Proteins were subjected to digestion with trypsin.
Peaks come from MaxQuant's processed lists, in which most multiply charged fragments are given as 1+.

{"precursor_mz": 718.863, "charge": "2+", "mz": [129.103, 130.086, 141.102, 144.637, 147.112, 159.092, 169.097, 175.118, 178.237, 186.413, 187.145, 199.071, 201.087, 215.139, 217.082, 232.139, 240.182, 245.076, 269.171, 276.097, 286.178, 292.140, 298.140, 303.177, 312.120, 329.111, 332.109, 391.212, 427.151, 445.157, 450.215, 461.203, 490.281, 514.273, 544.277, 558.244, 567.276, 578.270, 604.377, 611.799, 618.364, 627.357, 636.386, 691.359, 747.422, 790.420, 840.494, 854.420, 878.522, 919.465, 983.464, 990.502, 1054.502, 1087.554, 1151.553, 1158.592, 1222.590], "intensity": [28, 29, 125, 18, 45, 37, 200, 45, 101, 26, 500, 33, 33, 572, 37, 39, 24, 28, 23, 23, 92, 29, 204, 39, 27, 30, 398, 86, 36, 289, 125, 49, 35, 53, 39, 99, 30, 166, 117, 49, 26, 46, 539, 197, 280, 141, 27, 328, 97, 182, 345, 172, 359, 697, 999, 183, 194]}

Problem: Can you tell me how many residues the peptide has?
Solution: The peptide is 13 residues long.

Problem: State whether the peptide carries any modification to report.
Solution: Yes, the peptide carries oxidation on M10.

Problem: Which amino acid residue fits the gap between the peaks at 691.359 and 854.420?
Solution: Observed difference: 163.061. Matching residue: tyrosine (Y). Residue mass: 163.063.

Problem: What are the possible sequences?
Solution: TLAPAEYIQM(ox)AGR - confident

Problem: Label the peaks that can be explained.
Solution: 175.12 (y1), 232.14 (y2), 303.18 (y3), 450.22 (y4), 578.27 (y5), 691.36 (y6), 854.42 (y7), 983.46 (y8), 1054.50 (y9), 1151.55 (y10), 1222.59 (y11), 611.80 (y11²⁺), 215.14 (b2), 286.18 (b3), 514.27 (y5-CH4SO), 627.36 (y6-CH4SO), 790.42 (y7-CH4SO), 919.47 (y8-CH4SO), 990.50 (y9-CH4SO), 1087.55 (y10-CH4SO), 567.28 (y10-H2O²⁺), 1158.59 (y11-CH4SO), 187.15 (a2), 141.10 (int(AP-CO)), 169.10 (int(AP)), 201.09 (int(AE)), 298.14 (int(PAE)), 461.20 (int(PAEY))

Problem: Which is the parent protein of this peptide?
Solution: Helicase SKI2W (LOC113499093, A0A7E5W3N4, Trichoplusia ni), residues 687 to 699.

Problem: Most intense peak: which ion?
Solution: That's y10 at m/z 1151.553, in other words the last 10 residues (PAEYIQMAGR), charge 1+.

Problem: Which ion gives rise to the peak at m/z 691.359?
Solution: The signal at m/z 691.359 is annotated y6: the last 6 residues (IQMAGR), charge 1+.

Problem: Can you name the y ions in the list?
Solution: y1, y2, y3, y4, y5, y6, y7, y8, y9, y10 and y11.